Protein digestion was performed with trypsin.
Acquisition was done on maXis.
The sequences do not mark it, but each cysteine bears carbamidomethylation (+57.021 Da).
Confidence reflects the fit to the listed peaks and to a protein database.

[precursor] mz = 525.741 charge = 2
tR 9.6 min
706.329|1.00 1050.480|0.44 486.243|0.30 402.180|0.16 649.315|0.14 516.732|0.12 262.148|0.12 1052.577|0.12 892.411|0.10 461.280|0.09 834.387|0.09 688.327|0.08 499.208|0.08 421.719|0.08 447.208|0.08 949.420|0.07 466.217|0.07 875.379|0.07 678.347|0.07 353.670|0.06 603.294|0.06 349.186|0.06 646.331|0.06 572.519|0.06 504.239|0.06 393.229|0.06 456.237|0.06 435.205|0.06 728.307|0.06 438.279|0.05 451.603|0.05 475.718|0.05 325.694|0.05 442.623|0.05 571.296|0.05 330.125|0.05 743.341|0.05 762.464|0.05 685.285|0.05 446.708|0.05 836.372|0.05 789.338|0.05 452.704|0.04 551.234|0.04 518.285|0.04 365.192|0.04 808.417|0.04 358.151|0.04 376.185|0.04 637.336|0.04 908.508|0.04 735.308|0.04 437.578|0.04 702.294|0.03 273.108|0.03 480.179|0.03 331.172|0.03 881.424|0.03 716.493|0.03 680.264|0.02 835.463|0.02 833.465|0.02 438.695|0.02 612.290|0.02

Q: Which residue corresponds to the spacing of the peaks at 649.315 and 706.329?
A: The two peaks differ by 57.014; this matches glycine (G), residue mass 57.021.

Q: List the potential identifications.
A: TGWGYHSSR - secure, 99%

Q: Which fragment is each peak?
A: y2 262.15, y3-H2O 331.17, y3 349.19, y6^2 353.67, internal-GYH 358.15, b4 402.18, y7^2 446.71, y8-H2O^2 466.22, y4 486.24, prec-H2O^2 516.73, y5 649.32, y6-H2O 688.33, b6 702.29, y6 706.33, b7 789.34, y7-NH3 875.38, y7 892.41, y8 949.42, prec 1050.48

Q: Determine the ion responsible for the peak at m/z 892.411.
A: The peak at m/z 892.411 is y7: the last 7 residues (WGYHSSR), charge 1+.

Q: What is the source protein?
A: Vitamin K-dependent protein C (PROC, P04070), residues 340 to 348.